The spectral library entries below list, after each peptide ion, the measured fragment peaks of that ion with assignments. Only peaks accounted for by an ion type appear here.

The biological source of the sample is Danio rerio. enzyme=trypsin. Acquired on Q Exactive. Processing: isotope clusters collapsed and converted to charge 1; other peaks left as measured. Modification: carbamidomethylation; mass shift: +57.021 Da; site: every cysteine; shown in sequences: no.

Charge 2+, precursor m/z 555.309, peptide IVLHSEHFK
102.056  42.91 E immonium
110.071  58.18 H immonium
120.081  48.47 F immonium
129.102  100.00 y1-H2O
130.086  47.24 y1-NH3
147.113  97.55 y1
185.165  70.03 a2
213.160  52.10 b2
294.181  35.39 y2
354.140  10.51 internal HSE
431.240  19.73 y3
647.310  35.10 y5
784.372  56.08 y6
897.456  74.06 y7
How sure: 0.99

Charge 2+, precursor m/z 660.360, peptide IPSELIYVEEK
102.055  12.67 E immonium
129.102  29.30 y1-H2O
130.086  16.03 y1-NH3
136.076  48.54 Y immonium
147.113  35.52 y1
157.097  14.79 internal PS-CO
167.082  8.10 internal PS-H2O
183.149  21.84 a2
185.092  24.76 internal PS
189.087  6.15 internal SE-CO
199.071  4.31 internal SE-H2O
211.144  14.44 b2
215.139  14.15 internal EL-CO
217.082  8.40 internal SE
243.134  9.01 internal EL
258.145  20.47 y2-H2O
263.139  4.84 internal YV
276.155  22.81 y2
296.123  16.76 internal PSE-H2O
312.156  7.21 internal SEL-H2O
314.134  23.18 internal PSE
330.165  10.27 internal SEL
387.190  10.48 y3-H2O
399.224  6.63 a4
405.197  9.84 y3
427.219  31.71 b4
504.265  16.70 y4
512.306  4.24 a5
540.302  15.47 b5
667.329  37.94 y5
780.413  21.77 y6
893.500  21.88 y7
1022.542  25.20 y8
1109.568  54.98 y9
1188.614  5.52 y10-H2O
1206.625  100.00 y10
How sure: 0.99

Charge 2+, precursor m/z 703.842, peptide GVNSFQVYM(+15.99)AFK
101.071  10.21 Q immonium
120.081  46.22 F immonium
129.102  100.00 a2
130.087  16.71 y1-NH3
136.076  24.69 Y immonium
147.113  25.78 y1
157.097  44.70 b2
174.087  18.60 internal NS-CO
184.072  11.56 internal NS-H2O
202.082  26.17 internal NS
207.112  9.60 internal SF-CO
235.108  4.49 internal SF
271.140  16.09 b3
276.135  7.57 internal FQ
294.181  14.28 y2
331.141  6.12 internal NSF-H2O
340.162  6.59 b4-H2O
341.144  4.34 b4-NH3
349.151  6.18 internal NSF
358.171  8.64 b4
365.217  16.87 y3
382.144  5.72 internal YM(+15.99)A
448.255  7.33 y4-CH4SO
487.228  5.04 b5-H2O
512.253  13.29 y4
611.316  23.19 y5-CH4SO
675.315  44.92 y5
710.384  12.93 y6-CH4SO
732.375  5.66 b7
774.383  36.99 y6
838.442  29.66 y7-CH4SO
885.412  16.99 y7-NH3
902.440  38.38 y7
985.509  11.09 y8-CH4SO
1049.504  14.86 y8
1072.540  14.76 y9-CH4SO
1136.538  16.44 y9
1186.592  6.59 y10-CH4SO
How sure: 0.99

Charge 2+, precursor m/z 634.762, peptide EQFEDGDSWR
101.071  19.54 Q immonium
102.055  21.98 a1
120.081  100.00 F immonium
158.092  3.96 y1-NH3
159.092  6.76 W immonium
175.119  36.69 y1
230.113  5.28 a2
240.098  61.77 b2-H2O
241.082  9.31 b2-NH3
249.123  13.52 internal FE-CO
258.108  31.87 b2
277.118  17.94 internal FE
361.198  5.65 y2
387.164  12.73 b3-H2O
392.144  7.09 internal FED
448.230  49.80 y3
563.257  5.90 y4
620.277  65.25 y5
717.298  4.76 y6-H2O
718.285  4.13 y6-NH3
735.306  78.50 y6
846.334  14.64 y7-H2O
864.345  51.34 y7
1011.414  85.47 y8
How sure: 0.99